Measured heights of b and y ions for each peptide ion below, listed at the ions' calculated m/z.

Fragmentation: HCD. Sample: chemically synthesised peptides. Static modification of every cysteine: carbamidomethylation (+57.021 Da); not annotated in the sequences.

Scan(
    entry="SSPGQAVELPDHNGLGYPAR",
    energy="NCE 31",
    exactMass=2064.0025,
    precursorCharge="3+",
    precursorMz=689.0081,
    peakList=[(172.108, 8, "y3²⁺"), (175.071, 23, "b2"), (175.119, 100, "y1"), (272.124, 5, "b3"), (282.150, 4, "y5²⁺"), (329.146, 5, "b4"), (338.692, 2, "y6²⁺"), (343.209, 21, "y3"), (367.203, 3, "y7²⁺"), (424.225, 6, "y8²⁺"), (457.204, 2, "b5"), (492.754, 31, "y9²⁺"), (506.272, 9, "y4"), (550.268, 15, "y10²⁺"), (563.294, 37, "y5"), (598.794, 65, "y11²⁺"), (655.336, 42, "y12²⁺"), (666.813, 2, "b13²⁺"), (676.378, 4, "y6"), (719.857, 14, "y13²⁺"), (733.399, 30, "y7"), (756.352, 2, "b8"), (769.392, 38, "y14²⁺"), (804.910, 30, "y15²⁺"), (847.442, 23, "y8"), (868.939, 5, "y16²⁺"), (869.436, 6, "b9"), (897.450, 25, "y17²⁺"), (945.953, 14, "b19²⁺"), (945.977, 14, "y18²⁺"), (984.501, 10, "y9"), (989.492, 9, "y19²⁺"), (1081.516, 3, "b11"), (1099.528, 11, "y10"), (1196.581, 70, "y11"), (1309.665, 7, "y12"), (1438.707, 17, "y13")]
)

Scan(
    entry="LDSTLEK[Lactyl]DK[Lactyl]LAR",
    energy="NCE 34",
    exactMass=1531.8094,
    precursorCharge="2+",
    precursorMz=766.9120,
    peakList=[(175.119, 29, "y1"), (229.118, 31, "b2"), (246.156, 17, "y2"), (316.150, 11, "b3"), (359.240, 13, "y3"), (417.198, 4, "b4"), (558.817, 3, "y8²⁺"), (559.356, 28, "y4"), (674.383, 38, "y5"), (874.499, 58, "y6"), (1003.542, 100, "y7"), (1116.626, 55, "y8"), (1217.674, 21, "y9"), (1304.706, 24, "y10"), (1419.733, 12, "y11")]
)

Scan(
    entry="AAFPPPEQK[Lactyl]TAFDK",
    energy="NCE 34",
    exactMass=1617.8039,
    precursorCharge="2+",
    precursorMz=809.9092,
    peakList=[(143.081, 7, "b2"), (147.113, 35, "y1"), (262.140, 14, "y2"), (290.150, 8, "b3"), (409.208, 8, "y3"), (480.245, 6, "y4"), (484.255, 5, "b5"), (568.285, 15, "y9²⁺"), (581.293, 5, "y5"), (616.812, 100, "y10²⁺"), (665.338, 65, "y11²⁺"), (781.409, 7, "y6"), (1038.510, 8, "y8"), (1038.526, 8, "b9"), (1135.563, 56, "y9"), (1232.616, 58, "y10"), (1329.668, 28, "y11")]
)

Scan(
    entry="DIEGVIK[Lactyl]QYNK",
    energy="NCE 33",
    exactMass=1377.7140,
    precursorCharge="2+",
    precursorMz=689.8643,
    peakList=[(147.113, 41, "y1"), (229.118, 100, "b2"), (261.156, 21, "y2"), (358.161, 13, "b3"), (415.182, 41, "b4"), (424.219, 39, "y3"), (433.243, 8, "y6²⁺"), (478.258, 5, "b8²⁺"), (514.251, 17, "b5"), (552.278, 36, "y4"), (752.394, 82, "y5"), (865.478, 92, "y6"), (964.546, 15, "y7"), (1021.568, 76, "y8"), (1150.610, 90, "y9")]
)

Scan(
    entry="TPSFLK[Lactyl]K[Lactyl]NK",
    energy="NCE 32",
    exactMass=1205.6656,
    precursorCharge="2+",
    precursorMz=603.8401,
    peakList=[(147.113, 87, "y1"), (199.108, 81, "b2"), (261.156, 56, "y2"), (286.140, 21, "b3"), (433.208, 28, "b4"), (461.272, 72, "y3"), (461.274, 72, "y6²⁺"), (504.790, 18, "y7²⁺"), (553.316, 100, "y8²⁺"), (661.388, 81, "y4"), (774.472, 61, "y5"), (921.540, 49, "y6"), (946.524, 1, "b7"), (1008.572, 84, "y7"), (1060.567, 3, "b8"), (1105.625, 11, "y8")]
)

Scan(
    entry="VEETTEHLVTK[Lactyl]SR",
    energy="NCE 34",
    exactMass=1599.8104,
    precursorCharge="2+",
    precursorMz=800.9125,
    peakList=[(175.119, 18, "y1"), (229.118, 53, "b2"), (262.151, 12, "y2"), (358.161, 16, "b3"), (456.767, 30, "y7²⁺"), (459.209, 6, "b4"), (462.267, 15, "y3"), (521.288, 6, "y8²⁺"), (560.256, 3, "b5"), (563.315, 62, "y4"), (571.812, 9, "y9²⁺"), (622.336, 25, "y10²⁺"), (662.383, 87, "y5"), (686.857, 26, "y11²⁺"), (689.299, 6, "b6"), (751.378, 23, "y12²⁺"), (775.467, 93, "y6"), (826.358, 24, "b7"), (912.526, 100, "y7"), (939.442, 14, "b8"), (1038.510, 10, "b9"), (1041.569, 48, "y8"), (1139.558, 3, "b10"), (1142.616, 47, "y9"), (1243.664, 29, "y10"), (1372.707, 28, "y11"), (1501.749, 4, "y12")]
)

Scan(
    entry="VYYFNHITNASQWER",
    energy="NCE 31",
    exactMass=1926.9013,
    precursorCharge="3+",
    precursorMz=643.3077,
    peakList=[(175.119, 51, "y1"), (263.139, 65, "b2"), (304.162, 4, "y2"), (309.653, 1, "y4²⁺"), (353.169, 4, "y5²⁺"), (490.241, 31, "y3"), (496.233, 5, "y8²⁺"), (552.775, 4, "y9²⁺"), (612.296, 3, "b10²⁺"), (618.299, 9, "y4"), (621.305, 31, "y10²⁺"), (655.812, 1, "b11²⁺"), (678.326, 1, "y11²⁺"), (705.331, 22, "y5"), (776.369, 17, "y6"), (833.392, 2, "y13²⁺"), (877.402, 3, "b14²⁺"), (890.411, 31, "y7"), (937.457, 2, "b7"), (991.459, 100, "y8"), (1038.504, 1, "b8"), (1104.543, 55, "y9"), (1241.602, 7, "y10")]
)

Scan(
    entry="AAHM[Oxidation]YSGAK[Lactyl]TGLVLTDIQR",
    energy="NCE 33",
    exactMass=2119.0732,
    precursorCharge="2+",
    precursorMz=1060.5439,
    peakList=[(175.119, 47, "y1"), (280.140, 57, "b3"), (416.262, 21, "y3"), (427.176, 35, "b4"), (745.420, 16, "y6"), (852.917, 100, "b16²⁺"), (909.459, 39, "b17²⁺"), (1014.594, 25, "y9"), (1115.642, 25, "y10"), (1315.758, 24, "y11"), (1443.817, 41, "y13"), (1530.849, 19, "y14"), (1693.912, 31, "y15")]
)

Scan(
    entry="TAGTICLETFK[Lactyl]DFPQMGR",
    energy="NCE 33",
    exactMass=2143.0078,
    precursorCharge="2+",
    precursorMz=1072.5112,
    peakList=[(173.092, 25, "b2"), (175.119, 23, "y1"), (230.114, 16, "b3"), (232.140, 20, "y2"), (331.161, 28, "b4"), (363.181, 13, "y3"), (444.245, 8, "b5"), (491.239, 5, "y4"), (588.292, 86, "y5"), (735.361, 100, "y6"), (850.388, 36, "y7"), (947.450, 3, "b9"), (957.958, 5, "y15²⁺"), (1050.504, 38, "y8"), (1197.572, 32, "y9"), (1298.620, 65, "y10"), (1427.662, 57, "y11"), (1540.746, 28, "y12")]
)

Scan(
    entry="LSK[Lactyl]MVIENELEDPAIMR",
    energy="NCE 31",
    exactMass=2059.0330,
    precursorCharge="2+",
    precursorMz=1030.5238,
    peakList=[(175.119, 13, "y1"), (201.123, 5, "b2"), (306.159, 17, "y2"), (401.239, 33, "b3"), (419.243, 4, "y3"), (532.280, 27, "b4"), (537.268, 1, "y9²⁺"), (587.333, 100, "y5"), (631.348, 15, "b5"), (715.353, 21, "y12²⁺"), (744.432, 7, "b6"), (821.406, 1, "b14²⁺"), (831.403, 19, "y7"), (873.475, 2, "b7"), (943.468, 7, "b16²⁺"), (944.487, 10, "y8"), (973.982, 2, "y16²⁺"), (1073.530, 16, "y9"), (1116.561, 4, "b9"), (1187.573, 23, "y10"), (1229.645, 2, "b10"), (1316.615, 22, "y11"), (1358.687, 1, "b11"), (1429.699, 49, "y12"), (1473.714, 1, "b12"), (1528.768, 16, "y13"), (1659.808, 3, "y14"), (1885.929, 2, "b16")]
)

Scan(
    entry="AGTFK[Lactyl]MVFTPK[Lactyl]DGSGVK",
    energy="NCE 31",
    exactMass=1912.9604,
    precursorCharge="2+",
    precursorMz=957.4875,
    peakList=[(129.066, 5, "b2"), (147.113, 21, "y1"), (230.114, 23, "b3"), (303.203, 7, "y3"), (377.182, 12, "b4"), (390.235, 5, "y4"), (430.230, 7, "y8²⁺"), (447.256, 37, "y5"), (528.265, 1, "b9²⁺"), (554.288, 3, "y10²⁺"), (562.283, 27, "y6"), (577.298, 15, "b5"), (708.339, 22, "b6"), (762.399, 5, "y7"), (807.407, 10, "b7"), (859.452, 100, "y8"), (954.475, 1, "b8"), (960.500, 35, "y9"), (1107.568, 55, "y10"), (1152.576, 1, "b10"), (1206.636, 25, "y11"), (1337.677, 27, "y12"), (1537.793, 3, "y13")]
)